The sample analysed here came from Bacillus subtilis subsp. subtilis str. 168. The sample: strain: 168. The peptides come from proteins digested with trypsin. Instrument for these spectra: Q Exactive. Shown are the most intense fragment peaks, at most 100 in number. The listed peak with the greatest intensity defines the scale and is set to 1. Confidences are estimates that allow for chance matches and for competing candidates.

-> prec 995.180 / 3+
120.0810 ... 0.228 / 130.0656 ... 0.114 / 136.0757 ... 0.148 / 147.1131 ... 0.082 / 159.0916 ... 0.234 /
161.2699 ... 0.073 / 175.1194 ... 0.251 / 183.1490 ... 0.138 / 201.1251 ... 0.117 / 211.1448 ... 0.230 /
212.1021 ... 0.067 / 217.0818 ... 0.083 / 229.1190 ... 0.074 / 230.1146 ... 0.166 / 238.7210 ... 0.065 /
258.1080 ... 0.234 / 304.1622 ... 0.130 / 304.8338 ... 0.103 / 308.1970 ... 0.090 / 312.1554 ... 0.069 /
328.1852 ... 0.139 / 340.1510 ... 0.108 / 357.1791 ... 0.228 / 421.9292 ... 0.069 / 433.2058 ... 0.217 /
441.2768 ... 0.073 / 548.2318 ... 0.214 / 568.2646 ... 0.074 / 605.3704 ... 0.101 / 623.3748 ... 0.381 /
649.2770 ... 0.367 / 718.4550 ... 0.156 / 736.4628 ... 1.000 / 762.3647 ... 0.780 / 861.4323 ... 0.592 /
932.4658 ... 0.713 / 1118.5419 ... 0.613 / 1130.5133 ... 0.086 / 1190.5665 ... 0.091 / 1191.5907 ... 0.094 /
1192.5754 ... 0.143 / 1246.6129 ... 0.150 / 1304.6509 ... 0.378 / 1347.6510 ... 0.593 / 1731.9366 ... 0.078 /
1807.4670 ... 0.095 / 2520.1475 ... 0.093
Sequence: IPPLTTIPTTAGTGSEVTQWAVITDEER
ID confidence: high, 99%
Calculated mass: 2982.5186 Da; Intensity explained: 72%; From protein: Choline dehydrogenase (gbsB, P71017); Precursor neutral mass: 2982.518 Da; Order taken from the database: I1-P2, L4-T6, P8-V17
Annotation: 175.1194 is y(1), 304.1622 is y(2), 433.2058 is y(3), 548.2318 is y(4), 649.2770 is y(5), 762.3647 is y(6), 861.4323 is y(7), 932.4658 is y(8), 1118.5419 is y(9), 1246.6129 is y(10), 1347.6510 is y(11), 211.1448 is b(2), 308.1970 is b(3), 623.3748 is b(6), 736.4628 is b(7), 605.3704 is b(6)-18, 718.4550 is b(7)-18, 183.1490 is a(2), 201.1251 is internal-VT, 212.1021 is internal-TQ-18, 217.0818 is internal-SE, 229.1190 is internal-EV, 230.1146 is internal-TQ, 159.0916 is imm W